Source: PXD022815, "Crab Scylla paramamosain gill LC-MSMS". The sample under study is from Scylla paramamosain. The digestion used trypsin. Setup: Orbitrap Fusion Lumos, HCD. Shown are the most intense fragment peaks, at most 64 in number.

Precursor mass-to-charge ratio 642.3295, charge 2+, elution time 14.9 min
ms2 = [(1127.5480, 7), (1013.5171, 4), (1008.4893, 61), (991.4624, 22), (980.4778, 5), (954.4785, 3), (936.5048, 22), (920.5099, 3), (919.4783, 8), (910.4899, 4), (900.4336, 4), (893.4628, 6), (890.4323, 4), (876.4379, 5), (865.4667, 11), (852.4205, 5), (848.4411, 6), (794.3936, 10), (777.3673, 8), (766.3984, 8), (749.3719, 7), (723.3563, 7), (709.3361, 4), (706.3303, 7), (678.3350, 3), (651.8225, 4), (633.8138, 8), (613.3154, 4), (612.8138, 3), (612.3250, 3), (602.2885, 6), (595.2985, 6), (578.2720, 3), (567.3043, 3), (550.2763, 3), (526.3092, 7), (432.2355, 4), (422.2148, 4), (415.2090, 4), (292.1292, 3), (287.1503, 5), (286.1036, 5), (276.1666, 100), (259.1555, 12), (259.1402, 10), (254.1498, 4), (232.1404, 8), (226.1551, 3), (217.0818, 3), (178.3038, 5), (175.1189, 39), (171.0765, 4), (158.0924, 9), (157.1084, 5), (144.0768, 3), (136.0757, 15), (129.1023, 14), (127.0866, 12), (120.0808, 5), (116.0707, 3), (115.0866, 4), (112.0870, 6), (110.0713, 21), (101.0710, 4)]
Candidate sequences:
- RFQYQAVDTR: confident, 99%
PTMs: none
Matched intensity: 66%
Cleavages seen: 9 of 9
Protein: Cubilin (O3P69_001286, A0AAW0URK2)
Position in protein: 2719-2728
Protein's organism: Scylla paramamosain
Measured neutral mass: 1282.644 Da
Order taken from the database: none
Matched peaks: y2 (276.1666), b8 (1008.4893), y1 (175.1189), b8-NH3 (991.4624), imm Y (136.0757), a7 (865.4667), b6 (794.3936), y2-NH3 (259.1402), y1-NH3 (158.0924), a6 (766.3984), b6-NH3 (777.3673), precursor-NH3 2+ (633.8138), b5-NH3 (706.3303), b5 (723.3563), y9 (1127.5480), b4 (595.2985), b7 (893.4628), imm R-NH3 (112.0870), b2-NH3 (287.1503), y1-H2O (157.1084), y7 (852.4205), imm F (120.0808), y8 (980.4778), b7-NH3 (876.4379), b3-NH3 (415.2090), imm Q (101.0710), b3 (432.2355), internal QY (292.1292), b4-NH3 (578.2720), a4 (567.3043), internal DT (217.0818)